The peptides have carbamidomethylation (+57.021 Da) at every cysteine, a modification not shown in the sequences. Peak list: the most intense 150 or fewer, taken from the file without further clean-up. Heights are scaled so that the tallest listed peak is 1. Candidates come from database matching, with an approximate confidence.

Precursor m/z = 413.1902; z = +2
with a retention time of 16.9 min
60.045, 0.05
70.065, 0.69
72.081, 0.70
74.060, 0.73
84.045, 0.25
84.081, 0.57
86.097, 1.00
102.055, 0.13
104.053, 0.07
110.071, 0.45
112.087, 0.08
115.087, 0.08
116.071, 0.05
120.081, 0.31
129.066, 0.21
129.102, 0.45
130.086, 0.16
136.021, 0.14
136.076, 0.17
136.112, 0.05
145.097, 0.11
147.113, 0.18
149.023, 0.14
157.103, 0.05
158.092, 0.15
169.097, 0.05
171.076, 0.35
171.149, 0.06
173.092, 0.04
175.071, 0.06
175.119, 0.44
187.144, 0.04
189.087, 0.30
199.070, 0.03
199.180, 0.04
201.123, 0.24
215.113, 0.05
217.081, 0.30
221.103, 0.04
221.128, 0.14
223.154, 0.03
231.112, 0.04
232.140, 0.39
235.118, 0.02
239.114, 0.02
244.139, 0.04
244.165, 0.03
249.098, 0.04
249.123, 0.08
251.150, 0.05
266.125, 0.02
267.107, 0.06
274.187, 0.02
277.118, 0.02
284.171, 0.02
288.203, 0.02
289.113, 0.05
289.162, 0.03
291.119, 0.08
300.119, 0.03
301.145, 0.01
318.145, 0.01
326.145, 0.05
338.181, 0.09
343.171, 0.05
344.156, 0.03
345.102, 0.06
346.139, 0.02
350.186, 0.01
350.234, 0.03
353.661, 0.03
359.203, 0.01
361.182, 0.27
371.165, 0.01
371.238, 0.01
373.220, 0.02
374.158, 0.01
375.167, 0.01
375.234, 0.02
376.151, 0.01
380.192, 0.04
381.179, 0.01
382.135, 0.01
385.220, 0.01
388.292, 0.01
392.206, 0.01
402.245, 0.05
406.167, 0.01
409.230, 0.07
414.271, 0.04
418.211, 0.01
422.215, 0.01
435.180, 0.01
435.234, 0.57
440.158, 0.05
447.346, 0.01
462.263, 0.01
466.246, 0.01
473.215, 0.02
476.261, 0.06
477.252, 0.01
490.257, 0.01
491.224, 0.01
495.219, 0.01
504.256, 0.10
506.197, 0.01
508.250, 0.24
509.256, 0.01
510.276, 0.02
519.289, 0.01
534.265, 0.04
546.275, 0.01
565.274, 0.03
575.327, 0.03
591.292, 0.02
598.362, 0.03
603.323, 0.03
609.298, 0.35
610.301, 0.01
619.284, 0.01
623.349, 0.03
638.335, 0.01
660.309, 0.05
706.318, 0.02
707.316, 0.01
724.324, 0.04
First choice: TDTFEGR [confident, 99%]
Molecular formula: C34H52N10O14
Calculated mass: 824.3664 Da
Bond coverage: 6 of 6
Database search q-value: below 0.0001
Source protein: Putative aquaporin-3 (G4V740)
Taxon: Schistosoma mansoni
Ions assigned: {"74.060": "a1", "175.119": "y1", "232.140": "y2", "609.298": "y5", "120.081": "immonium F", "217.081": "b2", "189.087": "a2", "361.182": "y3", "84.045": "immonium E-H2O", "508.250": "y4", "158.092": "y1-NH3", "102.055": "immonium E", "112.087": "immonium R-NH3", "215.113": "y2-NH3", "343.171": "y3-H2O", "724.324": "y6", "199.070": "b2-H2O", "300.119": "b3-H2O", "344.156": "y3-NH3", "353.661": "y6-H2O²⁺", "706.318": "y6-H2O", "591.292": "y5-H2O", "509.256": "y4 M+1", "491.224": "y4-NH3", "610.301": "y5 M+1", "707.316": "y6-H2O M+1"}

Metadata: The sample is from Schistosoma mansoni. Sample details: material: male posterior third (back end); time: adult, 45 days after mouse infection; sex: male. Proteins were digested with trypsin.